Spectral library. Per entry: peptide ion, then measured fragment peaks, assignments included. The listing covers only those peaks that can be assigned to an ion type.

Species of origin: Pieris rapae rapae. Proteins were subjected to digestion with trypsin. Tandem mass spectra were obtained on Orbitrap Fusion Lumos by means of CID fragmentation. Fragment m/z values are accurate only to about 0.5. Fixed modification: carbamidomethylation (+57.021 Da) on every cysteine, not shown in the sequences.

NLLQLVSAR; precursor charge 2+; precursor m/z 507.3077
200.1 32 a2
210.0 10 b2-18
211.1 13 b2-17
228.1 44 b2
246.2 11 y2
313.1 8 a3
333.1 73 y3
341.2 60 b3
432.2 33 y4
433.1 5 y4 iso1
469.2 14 b4
498.5 53 precursor-18(2+)
545.2 43 y5
546.2 9 y5 iso1
582.3 19 b5
664.3 5 b6-17
673.3 93 y6
674.3 27 y6 iso1
681.3 40 b6
682.4 9 b6 iso1
786.4 100 y7
787.4 34 y7 iso1
Probability correct: 99%

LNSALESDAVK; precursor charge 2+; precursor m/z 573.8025
228.1 13 b2 or y2-18
368.1 7 b4-18
386.0 5 b4
499.3 9 b5
519.0 9 y5
519.9 3 y5 iso1
564.6 100 precursor-18(2+)
648.3 17 y6
761.3 16 y7
762.3 6 y7 iso1
832.3 10 y8
919.4 10 y9
1000.5 3 b10
Probability correct: 99%

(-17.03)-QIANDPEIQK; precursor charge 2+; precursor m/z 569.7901
257.1 5 y2-18
275.1 38 y2
296.1 7 b3
388.1 9 y3
410.1 35 b4
411.1 13 b4 iso1
457.8 68 y8(2+)
508.2 16 b5-17
525.1 76 b5
526.1 22 b5 iso1
614.2 100 y5
615.2 17 y5 iso1
729.2 58 y6
730.2 23 y6 iso1
751.3 13 b7
843.3 10 y7
847.2 9 b8-17
864.4 38 b8
865.3 14 b8 iso1
992.4 11 b9
993.2 5 b9 iso1
Probability correct: 99%

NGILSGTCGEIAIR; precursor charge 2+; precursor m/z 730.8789
285.0 29 b3
359.2 16 y3
468.2 8 b5-17
472.2 6 y4
485.1 12 b5
601.2 7 y5
641.3 11 y6-17
643.2 10 b7
658.2 17 y6
674.0 9 y13(2+)
721.8 100 precursor-18(2+)
801.3 6 y7-17
818.3 21 y7
819.1 8 y7 iso1
860.4 5 b9
919.3 13 y8
958.4 14 y9-18
976.4 40 y9
1063.4 80 y10
1064.4 29 y10 iso1
1102.4 9 b11
1103.3 5 b11 iso1
1173.4 6 b12
1176.5 55 y11
1177.5 32 y11 iso1
1286.5 8 b13
Probability correct: 99%